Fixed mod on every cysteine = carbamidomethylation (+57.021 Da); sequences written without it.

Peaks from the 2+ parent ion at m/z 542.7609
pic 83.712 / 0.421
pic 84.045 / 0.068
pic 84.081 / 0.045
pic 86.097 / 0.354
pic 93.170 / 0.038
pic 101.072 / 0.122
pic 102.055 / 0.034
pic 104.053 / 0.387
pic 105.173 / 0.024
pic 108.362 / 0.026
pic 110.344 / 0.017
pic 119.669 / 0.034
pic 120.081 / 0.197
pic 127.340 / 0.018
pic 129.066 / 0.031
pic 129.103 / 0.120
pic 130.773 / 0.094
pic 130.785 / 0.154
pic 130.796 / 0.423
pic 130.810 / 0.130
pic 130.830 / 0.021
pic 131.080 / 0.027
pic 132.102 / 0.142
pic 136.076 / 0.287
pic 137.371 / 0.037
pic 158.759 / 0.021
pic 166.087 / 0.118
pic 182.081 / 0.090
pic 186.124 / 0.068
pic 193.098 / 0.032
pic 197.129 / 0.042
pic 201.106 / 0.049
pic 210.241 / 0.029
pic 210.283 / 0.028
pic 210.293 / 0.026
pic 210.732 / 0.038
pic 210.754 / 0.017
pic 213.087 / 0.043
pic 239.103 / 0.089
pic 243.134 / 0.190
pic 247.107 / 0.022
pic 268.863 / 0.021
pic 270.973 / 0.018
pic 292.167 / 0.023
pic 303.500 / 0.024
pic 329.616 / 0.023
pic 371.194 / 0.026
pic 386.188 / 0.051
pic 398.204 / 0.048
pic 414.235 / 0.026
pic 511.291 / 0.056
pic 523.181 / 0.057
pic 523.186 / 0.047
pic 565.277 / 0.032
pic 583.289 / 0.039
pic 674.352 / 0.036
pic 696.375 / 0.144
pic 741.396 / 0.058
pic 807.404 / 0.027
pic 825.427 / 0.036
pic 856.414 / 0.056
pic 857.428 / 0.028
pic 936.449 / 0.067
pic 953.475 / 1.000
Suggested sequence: MPDGKLYNF (0.75) or something else (0.25)
Precursor neutral mass: 1083.507 Da
Identified fragments: 166.087 y1; 741.396 y6; 371.194 y6²⁺; 856.414 y7; 953.475 y8; 936.449 y8-NH3; 201.106 a2; 186.124 int. GK; 213.087 int. PD; 398.204 int. PDGK; 414.235 int. DGKL; 511.291 int. PDGKL; 674.352 int. PDGKLY; 84.081 immonium K-NH3; 86.097 immonium L/I; 104.053 immonium M; 120.081 immonium F; 136.076 immonium Y

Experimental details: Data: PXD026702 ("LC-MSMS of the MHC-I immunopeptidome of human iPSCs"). Species: Homo sapiens. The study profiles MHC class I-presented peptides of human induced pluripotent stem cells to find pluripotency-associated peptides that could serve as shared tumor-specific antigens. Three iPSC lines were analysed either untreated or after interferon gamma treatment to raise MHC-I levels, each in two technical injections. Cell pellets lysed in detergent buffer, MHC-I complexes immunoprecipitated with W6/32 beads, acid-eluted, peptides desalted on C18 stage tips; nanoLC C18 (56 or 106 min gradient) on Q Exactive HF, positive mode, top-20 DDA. Recorded for this sample: strain: Fibro-iPSC; material: cells; treatment: interferon gamma; dose: 40 ng/mL; time: 72 hours; extract: MHC class I immunoprecipitation (W6/32). Keep in mind that nobody digested this sample with a protease before measuring it. What were the spectra measured on? Q Exactive HF.